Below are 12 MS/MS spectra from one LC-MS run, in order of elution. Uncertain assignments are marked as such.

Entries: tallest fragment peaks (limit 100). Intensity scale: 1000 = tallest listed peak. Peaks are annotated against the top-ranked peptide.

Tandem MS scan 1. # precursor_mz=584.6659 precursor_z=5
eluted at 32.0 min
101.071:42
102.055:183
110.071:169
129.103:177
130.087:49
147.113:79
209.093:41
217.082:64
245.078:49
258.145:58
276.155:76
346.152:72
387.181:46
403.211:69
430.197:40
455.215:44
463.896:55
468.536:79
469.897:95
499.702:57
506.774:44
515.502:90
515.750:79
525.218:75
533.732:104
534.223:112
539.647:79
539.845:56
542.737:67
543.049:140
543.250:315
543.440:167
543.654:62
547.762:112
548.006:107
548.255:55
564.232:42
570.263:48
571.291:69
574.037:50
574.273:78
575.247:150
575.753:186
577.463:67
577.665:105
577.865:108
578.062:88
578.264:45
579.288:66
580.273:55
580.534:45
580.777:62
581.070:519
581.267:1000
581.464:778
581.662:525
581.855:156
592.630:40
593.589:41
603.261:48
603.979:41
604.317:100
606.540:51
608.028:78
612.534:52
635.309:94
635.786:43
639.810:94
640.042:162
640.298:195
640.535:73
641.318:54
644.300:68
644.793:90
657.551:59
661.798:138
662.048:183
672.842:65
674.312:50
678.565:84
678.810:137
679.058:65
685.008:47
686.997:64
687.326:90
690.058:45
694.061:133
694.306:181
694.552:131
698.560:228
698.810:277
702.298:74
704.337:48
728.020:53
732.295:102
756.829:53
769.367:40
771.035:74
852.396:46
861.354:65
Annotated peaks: 101.071: Q immonium, 102.055: E immonium, 110.071: H immonium, 129.103: y(1)-H2O, 130.087: y(1)-NH3, 147.113: y(1), 209.093: b(2), 258.145: y(2)-H2O, 276.155: y(2), 346.152: b(3), 387.181: y(3)-H2O, 469.897: y(10)+++, 499.702: b(8)++, 506.774: y(7)++, 543.049: y(20)^5, 543.250: y(20)^5 13C, 564.232: b(9)++, 571.291: y(8)++, 581.070: parent-H2O^5, 581.267: parent-NH3^5, 581.464: parent-NH3^5 13C, 581.662: parent-NH3^5 13C2, 593.589: b(14)+++, 603.261: b(5), 639.810: y(9)++, 641.318: y(14)+++, 686.997: y(15)+++, 687.326: y(15)+++ 13C, 704.337: y(10)++, 732.295: b(6), 756.829: b(12)++, 861.354: b(7)
Putative IDs:
1. (-17.03)-QPHQEEEHEQKEEHEWHRKEEK - 0.99

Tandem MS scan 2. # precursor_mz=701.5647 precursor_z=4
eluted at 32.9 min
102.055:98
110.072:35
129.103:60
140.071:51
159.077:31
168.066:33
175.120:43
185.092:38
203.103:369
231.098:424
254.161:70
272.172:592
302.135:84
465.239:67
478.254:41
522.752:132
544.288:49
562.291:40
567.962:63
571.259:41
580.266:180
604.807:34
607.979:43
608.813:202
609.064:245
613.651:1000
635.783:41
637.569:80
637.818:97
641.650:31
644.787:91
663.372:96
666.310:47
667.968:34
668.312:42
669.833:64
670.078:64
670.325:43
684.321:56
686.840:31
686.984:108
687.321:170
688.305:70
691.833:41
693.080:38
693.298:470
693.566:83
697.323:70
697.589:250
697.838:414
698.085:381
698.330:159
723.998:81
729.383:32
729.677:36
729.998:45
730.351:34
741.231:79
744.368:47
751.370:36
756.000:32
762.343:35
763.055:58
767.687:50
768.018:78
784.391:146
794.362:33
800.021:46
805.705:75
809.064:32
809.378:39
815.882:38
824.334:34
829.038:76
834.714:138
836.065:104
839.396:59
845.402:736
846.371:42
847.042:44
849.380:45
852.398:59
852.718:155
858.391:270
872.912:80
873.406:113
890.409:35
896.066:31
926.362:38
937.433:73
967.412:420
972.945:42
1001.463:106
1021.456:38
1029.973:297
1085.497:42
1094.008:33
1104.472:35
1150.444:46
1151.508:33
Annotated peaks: 102.055: E immonium, 175.120: y(1), 203.103: a(2), 231.098: b(2), 254.161: y(2)-H2O, 272.172: y(2), 302.135: b(3), 544.288: y(5), 667.968: y(18)+++, 686.840: y(12)++, 686.984: y(19)+++, 687.321: y(19)+++ 13C, 729.677: y(20)+++, 744.368: y(7), 751.370: y(13)++, 767.687: y(21)+++, 768.018: y(21)+++ 13C, 805.705: y(22)+++, 815.882: y(14)++, 834.714: y(23)+++, 858.391: y(24)+++, 872.912: y(15)++, 873.406: y(8), 937.433: y(16)++, 972.945: y(17)++, 1001.463: y(18)++, 1021.456: b(19)-H2O++, 1029.973: y(19)++, 1085.497: y(20)-NH3++, 1094.008: y(20)++
Putative IDs:
1. TEASNNQGGAENEENKEKEEASNAPR - 0.99

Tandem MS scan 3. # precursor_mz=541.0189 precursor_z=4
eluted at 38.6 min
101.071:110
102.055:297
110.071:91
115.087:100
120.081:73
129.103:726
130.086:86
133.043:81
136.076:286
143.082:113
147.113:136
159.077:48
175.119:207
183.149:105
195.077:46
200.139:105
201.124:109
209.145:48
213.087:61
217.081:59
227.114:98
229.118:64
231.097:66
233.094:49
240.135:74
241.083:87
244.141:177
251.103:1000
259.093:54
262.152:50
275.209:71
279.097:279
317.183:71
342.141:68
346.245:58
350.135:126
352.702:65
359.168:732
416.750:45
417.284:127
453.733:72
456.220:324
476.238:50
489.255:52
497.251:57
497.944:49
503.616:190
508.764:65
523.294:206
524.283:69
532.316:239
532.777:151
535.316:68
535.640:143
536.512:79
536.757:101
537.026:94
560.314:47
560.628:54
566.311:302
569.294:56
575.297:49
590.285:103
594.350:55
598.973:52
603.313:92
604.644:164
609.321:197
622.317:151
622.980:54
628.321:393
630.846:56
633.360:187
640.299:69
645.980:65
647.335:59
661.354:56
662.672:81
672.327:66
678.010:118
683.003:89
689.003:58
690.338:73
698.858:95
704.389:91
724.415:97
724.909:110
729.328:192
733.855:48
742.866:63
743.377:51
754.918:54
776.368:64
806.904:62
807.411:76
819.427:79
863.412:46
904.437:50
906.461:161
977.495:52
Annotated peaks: 101.071: Q immonium, 129.103: y(1)-H2O, 130.086: y(1)-NH3, 136.076: Y immonium, 147.113: y(1), 209.145: y(4)++, 251.103: a(2), 275.209: y(2), 279.097: b(2), 317.183: y(6)++, 346.245: y(3), 350.135: b(3), 352.702: y(7)++, 417.284: y(4), 453.733: b(8)++, 489.255: y(10)++, 532.316: y(5), 536.512: parent-H2O++++, 536.757: parent-NH3++++, 604.644: y(17)+++, 628.321: y(18)+++, 633.360: y(6), 672.327: b(19)+++, 704.389: y(7), 729.328: b(13)++, 733.855: y(14)-H2O++, 742.866: y(14)++, 806.904: y(15)++, 807.411: y(15)++ 13C, 819.427: y(8), 906.461: b(8), 977.495: y(10)
Putative IDs:
1. DYAAQKTKDYASDATDAAKK - 0.99

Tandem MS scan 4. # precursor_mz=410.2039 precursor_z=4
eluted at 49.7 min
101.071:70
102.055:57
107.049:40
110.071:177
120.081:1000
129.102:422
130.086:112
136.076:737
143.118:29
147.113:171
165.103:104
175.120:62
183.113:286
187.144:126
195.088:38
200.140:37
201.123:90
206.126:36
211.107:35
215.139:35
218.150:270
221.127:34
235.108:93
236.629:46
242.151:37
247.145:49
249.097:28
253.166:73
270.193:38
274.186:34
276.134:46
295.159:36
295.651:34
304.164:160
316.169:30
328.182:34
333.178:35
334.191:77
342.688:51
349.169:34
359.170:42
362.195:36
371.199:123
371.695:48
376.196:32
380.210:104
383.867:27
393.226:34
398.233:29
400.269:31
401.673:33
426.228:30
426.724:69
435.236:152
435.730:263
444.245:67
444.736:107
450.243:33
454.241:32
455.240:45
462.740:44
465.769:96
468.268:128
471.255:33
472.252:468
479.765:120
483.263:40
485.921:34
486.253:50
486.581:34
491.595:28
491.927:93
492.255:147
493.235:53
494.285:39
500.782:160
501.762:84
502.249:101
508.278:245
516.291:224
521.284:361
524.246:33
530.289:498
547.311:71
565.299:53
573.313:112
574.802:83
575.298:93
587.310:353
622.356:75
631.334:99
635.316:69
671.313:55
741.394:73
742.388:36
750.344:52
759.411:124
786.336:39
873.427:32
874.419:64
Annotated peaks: 120.081: F immonium, 175.120: y(1), 236.629: b(4)++, 359.170: b(3), 371.199: b(7)-H2O++, 371.695: b(7)-NH3++, 380.210: b(7)++, 454.241: b(4)-H2O, 472.252: b(4), 502.249: b(9)-H2O++, 741.394: b(7)-H2O, 759.411: b(7), 874.419: b(8)
Putative IDs:
1. SDRISVTDFGGVGDGR - 0.45

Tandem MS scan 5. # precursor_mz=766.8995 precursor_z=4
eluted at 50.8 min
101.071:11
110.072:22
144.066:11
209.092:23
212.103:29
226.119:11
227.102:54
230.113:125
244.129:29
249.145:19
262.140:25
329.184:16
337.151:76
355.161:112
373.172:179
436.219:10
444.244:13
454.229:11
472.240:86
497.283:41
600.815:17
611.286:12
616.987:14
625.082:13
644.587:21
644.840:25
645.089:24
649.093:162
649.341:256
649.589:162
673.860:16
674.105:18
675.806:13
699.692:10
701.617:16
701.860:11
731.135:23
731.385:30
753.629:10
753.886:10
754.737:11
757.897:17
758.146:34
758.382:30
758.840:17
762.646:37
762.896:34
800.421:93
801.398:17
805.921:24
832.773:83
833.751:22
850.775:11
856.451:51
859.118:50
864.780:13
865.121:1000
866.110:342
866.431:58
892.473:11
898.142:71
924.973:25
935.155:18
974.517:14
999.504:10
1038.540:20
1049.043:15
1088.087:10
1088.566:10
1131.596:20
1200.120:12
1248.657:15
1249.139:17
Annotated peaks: 101.071: Q immonium, 110.072: H immonium, 144.066: b(1), 212.103: int. TQ-H2O, 226.119: int. PGA, 227.102: b(2)-H2O, 230.113: int. TQ, 249.145: y(5)++, 329.184: int. TQV, 355.161: b(3)-H2O, 373.172: b(3), 444.244: a(4), 454.229: b(4)-H2O, 472.240: b(4), 497.283: y(5), 616.987: y(17)+++, 673.860: y(25)++++, 674.105: y(25)++++ 13C, 731.135: y(27)++++, 731.385: y(27)++++ 13C, 754.737: y(21)+++, 762.646: parent-NH3++++, 762.896: parent-NH3++++ 13C, 800.421: y(22)+++, 805.921: y(15)++, 832.773: y(23)+++, 856.451: y(16)++, 865.121: y(24)+++, 898.142: y(25)+++, 924.973: y(17)++, 974.517: y(18)++, 1038.540: y(19)++, 1088.087: y(20)++, 1131.596: y(21)++, 1200.120: y(22)++, 1248.657: y(23)++
Putative IDs:
1. (+42.01)-TTQVPPHSVQVHTTTHRYEAGVVPPGAR - 0.90

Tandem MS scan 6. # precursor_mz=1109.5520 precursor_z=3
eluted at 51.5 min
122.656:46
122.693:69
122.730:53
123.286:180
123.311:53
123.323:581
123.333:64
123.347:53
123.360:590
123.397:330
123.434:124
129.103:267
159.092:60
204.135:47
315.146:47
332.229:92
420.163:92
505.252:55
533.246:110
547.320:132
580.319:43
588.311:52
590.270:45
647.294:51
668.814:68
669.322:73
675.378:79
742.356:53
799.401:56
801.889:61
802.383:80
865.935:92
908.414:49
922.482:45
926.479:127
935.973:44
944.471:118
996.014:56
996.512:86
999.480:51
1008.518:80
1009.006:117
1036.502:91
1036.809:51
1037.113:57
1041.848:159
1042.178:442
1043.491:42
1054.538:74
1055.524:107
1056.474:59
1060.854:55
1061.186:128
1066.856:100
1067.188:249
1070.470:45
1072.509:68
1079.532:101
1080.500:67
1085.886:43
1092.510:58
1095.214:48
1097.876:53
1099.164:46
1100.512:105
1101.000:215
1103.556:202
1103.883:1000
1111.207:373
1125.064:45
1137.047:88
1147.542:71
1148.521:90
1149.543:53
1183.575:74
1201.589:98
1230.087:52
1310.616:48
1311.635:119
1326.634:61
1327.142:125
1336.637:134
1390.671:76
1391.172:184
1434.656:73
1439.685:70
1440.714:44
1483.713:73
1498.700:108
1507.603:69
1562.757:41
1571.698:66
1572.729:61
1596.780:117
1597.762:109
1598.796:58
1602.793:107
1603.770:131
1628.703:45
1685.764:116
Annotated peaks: 129.103: y(1)-H2O, 204.135: y(2), 332.229: y(3), 547.320: y(5), 580.319: b(4), 668.814: b(11)++, 675.378: y(6), 742.356: b(12)++, 801.889: y(14)++, 865.935: y(15)++, 922.482: y(16)++, 926.479: y(9), 935.973: b(15)-NH3++, 944.471: b(15)++, 996.014: y(17)++, 996.512: y(17)++ 13C, 999.480: b(16)-H2O++, 1008.518: b(16)++, 1054.538: y(10), 1079.532: b(9), 1103.556: parent-H2O+++, 1103.883: parent-NH3+++, 1137.047: b(18)++, 1183.575: y(11), 1311.635: y(12), 1326.634: b(22)++, 1327.142: b(22)++ 13C, 1336.637: b(11), 1390.671: b(23)++, 1391.172: b(23)++ 13C, 1439.685: y(13), 1483.713: b(12), 1596.780: b(13), 1602.793: y(14)
Putative IDs:
1. RFYLAGNQEQEFLKYQQEQGGHQSQKGK - 0.99

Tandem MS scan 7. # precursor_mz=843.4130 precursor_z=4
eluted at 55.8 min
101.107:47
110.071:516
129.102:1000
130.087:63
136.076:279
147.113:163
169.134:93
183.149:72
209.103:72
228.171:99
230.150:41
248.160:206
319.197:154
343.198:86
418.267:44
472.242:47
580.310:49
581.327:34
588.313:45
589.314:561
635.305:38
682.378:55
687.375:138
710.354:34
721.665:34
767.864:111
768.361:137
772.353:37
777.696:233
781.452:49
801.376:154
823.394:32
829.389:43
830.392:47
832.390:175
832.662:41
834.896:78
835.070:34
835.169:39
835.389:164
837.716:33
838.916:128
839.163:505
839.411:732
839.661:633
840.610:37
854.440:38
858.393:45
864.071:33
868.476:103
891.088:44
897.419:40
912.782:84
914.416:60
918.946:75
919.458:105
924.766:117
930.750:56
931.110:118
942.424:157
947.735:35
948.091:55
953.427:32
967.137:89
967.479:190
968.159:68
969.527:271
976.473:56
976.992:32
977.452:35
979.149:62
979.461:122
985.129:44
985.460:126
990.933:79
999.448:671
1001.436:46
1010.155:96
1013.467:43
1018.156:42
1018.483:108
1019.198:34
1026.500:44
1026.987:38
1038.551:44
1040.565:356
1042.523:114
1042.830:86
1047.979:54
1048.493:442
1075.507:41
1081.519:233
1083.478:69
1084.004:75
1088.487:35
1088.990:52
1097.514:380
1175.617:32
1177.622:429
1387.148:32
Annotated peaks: 101.107: a(1), 110.071: H immonium, 129.102: y(1)-H2O, 130.087: y(1)-NH3, 136.076: Y immonium, 147.113: y(1), 209.103: int. HA, 228.171: b(2), 230.150: y(2)-H2O, 248.160: y(2), 319.197: y(3), 343.198: b(3), 418.267: y(4), 472.242: b(4), 580.310: y(11)-H2O++, 581.327: y(5), 589.314: y(11)++, 635.305: b(5), 682.378: y(6), 687.375: y(13)++, 710.354: b(12)++, 767.864: b(13)++, 768.361: b(13)++ 13C, 777.696: b(20)+++, 781.452: y(7), 801.376: b(21)+++, 832.390: b(14)++, 835.070: b(22)+++, 838.916: parent-H2O++++, 839.163: parent-NH3++++, 839.411: parent-NH3++++ 13C, 839.661: parent-NH3++++ 13C2, 854.440: y(16)++, 864.071: b(23)+++, 868.476: y(8), 912.782: y(25)+++, 918.946: y(17)++, 942.424: b(16)++, 967.137: y(26)+++, 967.479: y(18)-H2O++, 969.527: y(9), 976.473: y(18)++, 985.129: b(26)+++, 985.460: b(26)+++ 13C, 990.933: b(17)-NH3++, 999.448: b(17)++, 1010.155: y(27)+++, 1018.156: b(27)+++, 1018.483: y(19)-NH3++, 1026.987: y(19)++, 1040.565: y(10), 1047.979: b(18)++, 1048.493: y(28)+++, 1075.507: b(29)+++, 1081.519: y(29)+++, 1088.487: b(19)-H2O++, 1088.990: b(19)-NH3++, 1097.514: b(19)++, 1177.622: y(11), 1387.148: b(25)-NH3++
Putative IDs:
1. KVDEYGNVERQTDEYGNPVHATSVTYVATK - 0.99

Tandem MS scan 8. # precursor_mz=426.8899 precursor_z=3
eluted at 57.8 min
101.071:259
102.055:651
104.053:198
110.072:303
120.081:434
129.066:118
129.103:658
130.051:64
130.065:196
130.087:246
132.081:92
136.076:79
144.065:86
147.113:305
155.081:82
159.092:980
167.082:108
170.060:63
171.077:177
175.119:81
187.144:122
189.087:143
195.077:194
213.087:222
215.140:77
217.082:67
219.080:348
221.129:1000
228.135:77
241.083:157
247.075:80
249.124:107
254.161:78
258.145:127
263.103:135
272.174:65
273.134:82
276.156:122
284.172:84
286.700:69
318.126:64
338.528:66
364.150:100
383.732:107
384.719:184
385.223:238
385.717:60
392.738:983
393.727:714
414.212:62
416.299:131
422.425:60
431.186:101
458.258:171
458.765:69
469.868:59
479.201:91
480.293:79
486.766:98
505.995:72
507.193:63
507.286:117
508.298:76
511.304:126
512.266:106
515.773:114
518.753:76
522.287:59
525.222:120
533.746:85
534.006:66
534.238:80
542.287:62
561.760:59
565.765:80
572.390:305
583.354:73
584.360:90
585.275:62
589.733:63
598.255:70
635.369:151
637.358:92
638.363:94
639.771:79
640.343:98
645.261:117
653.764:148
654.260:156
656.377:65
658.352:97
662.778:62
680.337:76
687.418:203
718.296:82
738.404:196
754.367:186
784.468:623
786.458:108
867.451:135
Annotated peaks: 104.053: M immonium, 120.081: F immonium, 129.103: y(1)-H2O, 130.087: y(1)-NH3, 147.113: y(1), 221.129: a(2), 249.124: b(2), 286.700: y(5)++, 364.150: b(3), 383.732: y(7)-H2O++, 392.738: y(7)++, 416.299: y(3), 458.258: y(8)++, 515.773: y(9)++, 572.390: y(5), 638.363: int. PDGVIR, 687.418: y(6), 784.468: y(7)
Putative IDs:
1. TFDMPDGVIRK - 0.99
Looks chimeric with: INWIC(+57.02)NPVHK, 3+, precursor 427.56. Ions: 228.135: b(2), 284.172: y(2), 414.212: b(3), 480.293: y(4), 754.367: y(6), 867.451: y(7)

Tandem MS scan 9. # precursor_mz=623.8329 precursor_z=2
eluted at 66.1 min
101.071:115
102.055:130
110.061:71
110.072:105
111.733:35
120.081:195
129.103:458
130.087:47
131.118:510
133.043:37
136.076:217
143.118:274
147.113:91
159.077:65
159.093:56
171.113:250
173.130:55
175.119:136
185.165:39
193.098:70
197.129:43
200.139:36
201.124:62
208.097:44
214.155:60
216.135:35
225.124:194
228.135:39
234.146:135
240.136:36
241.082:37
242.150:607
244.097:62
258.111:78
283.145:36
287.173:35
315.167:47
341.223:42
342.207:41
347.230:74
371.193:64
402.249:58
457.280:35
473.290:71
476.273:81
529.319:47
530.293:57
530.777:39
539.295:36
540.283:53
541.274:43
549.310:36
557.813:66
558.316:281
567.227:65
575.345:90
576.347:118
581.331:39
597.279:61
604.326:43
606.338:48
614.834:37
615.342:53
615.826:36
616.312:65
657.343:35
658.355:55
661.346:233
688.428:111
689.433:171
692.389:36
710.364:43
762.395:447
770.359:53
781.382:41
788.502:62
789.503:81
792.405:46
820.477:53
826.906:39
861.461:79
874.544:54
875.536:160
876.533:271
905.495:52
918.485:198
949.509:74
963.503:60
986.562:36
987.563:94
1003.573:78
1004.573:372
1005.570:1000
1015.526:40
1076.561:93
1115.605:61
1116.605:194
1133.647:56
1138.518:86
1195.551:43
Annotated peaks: 143.118: a(2), 171.113: b(2), 175.119: y(1), 214.155: a(3), 228.135: int. GLG, 242.150: b(3), 315.167: int. ASGV, 402.249: y(4), 604.326: y(6), 614.834: parent-H2O++, 661.346: y(7), 762.395: y(8), 861.461: y(9), 918.485: y(10), 1015.526: b(12), 1076.561: y(12)
Putative IDs:
1. GLASGVTGMAGLGR - 0.99
Looks chimeric with: LQESVIVEISK, 2+, precursor 622.86. Ions: 147.113: y(1), 234.146: y(2), 347.230: y(3), 371.193: b(3), 476.273: y(4), 575.345: y(5), 688.428: y(6), 1003.573: y(9)

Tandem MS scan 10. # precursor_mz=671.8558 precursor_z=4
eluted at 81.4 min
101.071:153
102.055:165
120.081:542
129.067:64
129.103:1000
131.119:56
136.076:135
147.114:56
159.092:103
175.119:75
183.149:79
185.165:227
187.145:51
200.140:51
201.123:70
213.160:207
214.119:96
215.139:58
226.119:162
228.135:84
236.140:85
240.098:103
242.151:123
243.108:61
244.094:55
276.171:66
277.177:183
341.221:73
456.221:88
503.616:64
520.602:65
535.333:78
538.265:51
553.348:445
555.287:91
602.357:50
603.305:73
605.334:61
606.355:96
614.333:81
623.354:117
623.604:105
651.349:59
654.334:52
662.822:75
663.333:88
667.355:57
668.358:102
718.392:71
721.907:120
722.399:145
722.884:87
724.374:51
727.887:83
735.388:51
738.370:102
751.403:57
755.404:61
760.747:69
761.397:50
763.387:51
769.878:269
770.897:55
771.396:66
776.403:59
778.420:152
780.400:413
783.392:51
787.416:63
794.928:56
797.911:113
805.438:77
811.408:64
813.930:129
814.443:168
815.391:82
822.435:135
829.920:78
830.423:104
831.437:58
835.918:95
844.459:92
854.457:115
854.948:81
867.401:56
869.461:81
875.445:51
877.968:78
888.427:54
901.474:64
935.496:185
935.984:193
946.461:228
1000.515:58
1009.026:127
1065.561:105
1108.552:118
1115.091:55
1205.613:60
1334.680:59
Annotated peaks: 101.071: Q immonium, 102.055: E immonium, 120.081: F immonium, 129.103: y(1)-H2O, 136.076: Y immonium, 147.114: y(1), 214.119: b(2), 341.221: int. QVL, 456.221: b(4), 535.333: y(4), 538.265: b(5)-NH3, 555.287: b(5), 606.355: y(5), 651.349: b(6)-NH3, 667.355: parent-H2O++++, 727.887: y(12)++, 778.420: y(13)++, 805.438: y(14)-NH3++, 813.930: y(14)++, 822.435: y(7), 869.461: y(15)-NH3++, 875.445: b(15)++, 877.968: y(15)++, 935.496: y(16)++, 1000.515: y(17)-NH3++, 1009.026: y(17)++, 1065.561: y(18)++, 1115.091: y(19)++
Putative IDs:
1. VNNQVLFDQATYDKLLSEAPKYK - 0.99

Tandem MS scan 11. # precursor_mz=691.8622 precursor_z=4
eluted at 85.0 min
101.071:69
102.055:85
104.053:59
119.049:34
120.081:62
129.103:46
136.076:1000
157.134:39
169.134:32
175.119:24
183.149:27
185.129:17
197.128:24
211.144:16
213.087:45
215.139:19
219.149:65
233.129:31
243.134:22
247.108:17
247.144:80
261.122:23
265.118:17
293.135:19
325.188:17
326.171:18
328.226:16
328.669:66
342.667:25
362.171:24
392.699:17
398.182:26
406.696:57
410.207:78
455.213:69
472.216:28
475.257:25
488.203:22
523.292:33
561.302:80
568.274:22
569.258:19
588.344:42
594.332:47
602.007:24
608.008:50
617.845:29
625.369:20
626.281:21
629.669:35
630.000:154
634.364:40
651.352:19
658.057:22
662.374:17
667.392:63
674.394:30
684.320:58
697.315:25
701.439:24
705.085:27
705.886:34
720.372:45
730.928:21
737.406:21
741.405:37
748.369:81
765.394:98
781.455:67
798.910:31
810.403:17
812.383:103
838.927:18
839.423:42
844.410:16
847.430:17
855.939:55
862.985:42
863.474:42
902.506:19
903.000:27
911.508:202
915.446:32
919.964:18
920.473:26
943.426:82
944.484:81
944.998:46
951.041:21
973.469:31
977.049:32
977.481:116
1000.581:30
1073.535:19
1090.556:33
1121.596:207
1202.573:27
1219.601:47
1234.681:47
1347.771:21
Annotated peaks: 101.071: Q immonium, 102.055: E immonium, 104.053: M immonium, 120.081: F immonium, 136.076: Y immonium, 169.134: int. PV-CO, 175.119: y(1), 183.149: int. LP-CO, 197.128: int. PV, 211.144: int. LP, 215.139: int. TL, 233.129: int. PY-CO, 247.108: int. YT-H2O, 261.122: int. PY, 265.118: int. YT, 293.135: b(5)++, 325.188: int. PVQ, 328.226: int. TLL, 342.667: b(6)++, 362.171: int. PYT, 398.182: b(7)-NH3++, 406.696: b(7)++, 472.216: b(8)++, 475.257: int. PYTL, 488.203: b(4), 561.302: y(10)++, 588.344: int. PYTLL, 608.008: y(16)+++, 617.845: y(11)++, 674.394: y(12)++, 684.320: b(6), 730.928: y(13)++, 781.455: y(14)++, 812.383: b(7), 862.985: y(15)++, 902.506: y(16)-H2O++, 903.000: y(16)-NH3++, 911.508: y(16)++, 943.426: b(8), 1121.596: y(10), 1234.681: y(11), 1347.771: y(12)
Putative IDs:
1. NRC(+57.02)GPVQMPYTLLLPSSKEGLTFR - 0.99

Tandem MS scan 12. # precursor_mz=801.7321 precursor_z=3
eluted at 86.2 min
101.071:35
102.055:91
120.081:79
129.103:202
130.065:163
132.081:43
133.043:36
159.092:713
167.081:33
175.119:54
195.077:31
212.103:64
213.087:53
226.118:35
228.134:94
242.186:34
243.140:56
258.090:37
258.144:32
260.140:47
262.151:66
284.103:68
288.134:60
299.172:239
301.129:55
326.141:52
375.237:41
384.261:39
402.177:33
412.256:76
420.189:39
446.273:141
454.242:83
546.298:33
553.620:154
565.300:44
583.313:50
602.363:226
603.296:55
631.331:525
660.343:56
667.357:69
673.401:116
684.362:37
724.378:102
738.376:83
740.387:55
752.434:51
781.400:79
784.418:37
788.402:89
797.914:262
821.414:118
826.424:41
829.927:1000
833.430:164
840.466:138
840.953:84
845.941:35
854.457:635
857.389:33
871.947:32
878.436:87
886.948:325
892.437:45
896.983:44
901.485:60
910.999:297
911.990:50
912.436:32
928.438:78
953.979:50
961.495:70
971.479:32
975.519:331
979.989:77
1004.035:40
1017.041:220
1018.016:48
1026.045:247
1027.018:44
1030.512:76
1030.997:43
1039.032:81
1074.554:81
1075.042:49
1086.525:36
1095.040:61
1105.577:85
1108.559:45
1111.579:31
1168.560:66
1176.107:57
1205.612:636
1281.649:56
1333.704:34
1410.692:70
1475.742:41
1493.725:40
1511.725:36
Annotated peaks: 101.071: Q immonium, 120.081: F immonium, 133.043: a(1), 175.119: y(1), 262.151: y(2), 546.298: y(6), 660.343: y(7), 738.376: y(14)++, 788.402: y(8), 857.389: b(8), 901.485: y(9), 928.438: b(9), 971.479: y(19)-NH3++, 1105.577: y(11), 1475.742: y(14)
Putative IDs:
1. C(+57.02)GQVQGNLAPC(+57.02)LGFLQNGGAVSR - 0.90
Looks chimeric with: LNALKPDNRIESEGGLIETWNPNNKPFQC(+57.02)AGVALSR, 5+, precursor 802.61. Ions: 228.134: b(2), 299.172: b(3), 375.237: y(3), 412.256: b(4), 446.273: y(4), 602.363: y(6), 673.401: y(7), 752.434: b(7), 833.430: y(8), 961.495: y(9), 1108.559: y(10), 1205.612: y(11), 1333.704: y(12)

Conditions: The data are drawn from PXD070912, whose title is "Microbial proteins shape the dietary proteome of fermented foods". Conditions of this sample: material: tempeh; extract: SDS lysate, S-Trap tryptic peptides. Protease for the digest: trypsin. The mass spectrometer used was Orbitrap Exploris 480, with HCD as the fragmentation method.